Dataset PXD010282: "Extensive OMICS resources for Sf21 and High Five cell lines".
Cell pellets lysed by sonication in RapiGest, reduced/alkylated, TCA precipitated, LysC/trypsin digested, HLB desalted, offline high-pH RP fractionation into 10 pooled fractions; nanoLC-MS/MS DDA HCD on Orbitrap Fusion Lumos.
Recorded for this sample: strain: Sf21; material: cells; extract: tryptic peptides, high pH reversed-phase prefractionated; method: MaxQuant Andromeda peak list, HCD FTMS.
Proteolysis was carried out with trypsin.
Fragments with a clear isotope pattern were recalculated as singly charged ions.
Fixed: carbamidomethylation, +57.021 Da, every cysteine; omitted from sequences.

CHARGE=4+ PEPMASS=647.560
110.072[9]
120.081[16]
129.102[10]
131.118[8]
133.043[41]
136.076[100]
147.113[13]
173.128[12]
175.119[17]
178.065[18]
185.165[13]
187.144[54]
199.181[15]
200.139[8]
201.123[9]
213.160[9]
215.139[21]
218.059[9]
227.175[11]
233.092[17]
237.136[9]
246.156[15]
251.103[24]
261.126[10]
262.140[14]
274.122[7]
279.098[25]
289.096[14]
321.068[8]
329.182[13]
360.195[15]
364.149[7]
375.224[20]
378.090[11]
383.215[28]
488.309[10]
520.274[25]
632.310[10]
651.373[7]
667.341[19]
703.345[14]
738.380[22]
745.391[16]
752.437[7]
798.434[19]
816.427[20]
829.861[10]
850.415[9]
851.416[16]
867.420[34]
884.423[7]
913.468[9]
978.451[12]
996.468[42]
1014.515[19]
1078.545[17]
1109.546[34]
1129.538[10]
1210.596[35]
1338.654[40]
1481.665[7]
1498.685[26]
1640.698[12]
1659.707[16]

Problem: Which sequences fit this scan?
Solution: VLM[+15.9949]LSGAGALCCGATLEEAFHHAR
Conf.: almost certain

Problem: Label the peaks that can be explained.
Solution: 175.12 is y1; 246.16 is y2; 383.22 is y3; 520.27 is y4; 667.34 is y5; 738.38 is y6; 867.42 is y7; 996.47 is y8; 1109.55 is y9; 1210.60 is y10; 1338.65 is y12; 1498.69 is y13; 829.86 is y14(2+); 213.16 is b2; 360.20 is b3; 745.39 is b8; 816.43 is b9; 978.45 is y8-H2O; 632.31 is y11-H2O(2+); 1481.67 is y13-NH3; 1640.70 is y14-H2O; 185.17 is a2; 173.13 is internal LS-CO; 187.14 is internal TL-CO; 201.12 is internal LS; 215.14 is internal TL; 218.06 is internal CG; 261.13 is internal LM[+15.9949]; 274.12 is internal LC; 289.10 is internal CGA; 321.07 is internal CC; 329.18 is internal LSGA; 378.09 is internal CCG; 110.07 is imm(H); 120.08 is imm(F); 133.04 is imm(C(cam))

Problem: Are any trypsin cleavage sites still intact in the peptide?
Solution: Count: 0.

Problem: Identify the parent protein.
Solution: Uncharacterized protein LOC118278690 isoform X1 (LOC118278690, A0A9R0E6L3, Spodoptera frugiperda), residues 270 to 293 (not unique: other genes encoding it, 2).